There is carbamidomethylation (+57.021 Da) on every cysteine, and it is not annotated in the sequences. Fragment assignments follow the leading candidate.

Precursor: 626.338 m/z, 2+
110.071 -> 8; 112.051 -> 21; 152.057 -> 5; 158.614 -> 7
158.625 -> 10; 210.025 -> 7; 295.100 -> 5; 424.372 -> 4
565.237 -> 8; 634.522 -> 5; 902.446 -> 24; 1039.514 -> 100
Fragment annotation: y(9) (902.45); y(10) (1039.51); immonium H (110.07)
Shortlist:
- LVHGEEGLQAAK [about even]
Neutral mass: 1250.661 Da

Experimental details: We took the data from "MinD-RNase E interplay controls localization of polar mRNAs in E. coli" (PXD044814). organism=Escherichia coli. Sample conditions: strain: chi1488 (minicell-producing); material: minicells (cell poles); extract: anti-GFP pull-down of MS2-GFP-bound RNA, on-bead tryptic digest. Digestion: trypsin. Instrument used: Q Exactive Plus. Where isotope peaks gave a fragment's charge, it was converted to its singly charged m/z.